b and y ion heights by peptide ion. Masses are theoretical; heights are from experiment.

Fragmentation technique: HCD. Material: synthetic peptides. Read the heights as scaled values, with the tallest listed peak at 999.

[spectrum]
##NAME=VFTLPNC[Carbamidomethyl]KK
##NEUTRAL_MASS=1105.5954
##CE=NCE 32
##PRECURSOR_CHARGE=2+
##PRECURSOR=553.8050
 Peak m/z    Height assignment
-----------------------------
 147.1128       130        y1
 247.1441       330        b2
 275.2078        30        y2
 323.6707        70     y5 2+
 348.1918       220        b3
 380.2127        60     y6 2+
 430.7366        50     y7 2+
 435.2384        80        y3
 504.2708       140     y8 2+
 549.2814        60        y4
 646.3341       999        y5
 759.4182       280        y6
 860.4658       519        y7
1007.5342        70        y8

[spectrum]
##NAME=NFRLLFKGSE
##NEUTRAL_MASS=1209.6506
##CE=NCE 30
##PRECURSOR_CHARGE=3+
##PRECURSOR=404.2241
 Peak m/z    Height assignment
-----------------------------
 148.0604       440        y1
 209.6135        50     b3 2+
 235.0925       120        y2
 284.1423        60     y5 2+
 292.1139        80        y3
 340.6843        30     y6 2+
 418.2197       230        b3
 420.2089       480        y4
 475.2769       340     y8 2+
 531.3038       210        b4
 532.3060        60     b9 2+
 548.8111       470     y9 2+
 567.2773       999        y5
 644.3879        40        b5
 680.3614        80        y6
 791.4563        40        b6

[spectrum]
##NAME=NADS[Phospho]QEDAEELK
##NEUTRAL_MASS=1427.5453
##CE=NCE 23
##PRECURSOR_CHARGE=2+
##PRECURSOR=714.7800
 Peak m/z    Height assignment
-----------------------------
 147.1128       360        y1
 186.0873       999        b2
 260.1969       410        y2
 301.1143       260        b3
 389.2395       599        y3
 518.2820       360        y4
 589.3192       420        y5
 622.2399       220    y10 2+
 704.3461       519        y6
 725.2138       220        b6
 833.3887       460        y7
 840.2407       180        b7
 961.4473       210        y8
1040.3204       220        b9
1128.4457       470        y9
1169.3630       260       b10
1243.4725       799       y10
1282.4471       130       b11

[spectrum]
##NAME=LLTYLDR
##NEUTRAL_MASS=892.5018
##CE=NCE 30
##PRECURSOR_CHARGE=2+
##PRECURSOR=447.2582
 Peak m/z    Height assignment
-----------------------------
 175.1190       150        y1
 227.1754       150        b2
 283.6503        10     y4 2+
 290.1459        20        y2
 328.2231        20        b3
 403.2299       130        y3
 566.2933       210        y4
 667.3409       999        y5
 780.4250       170        y6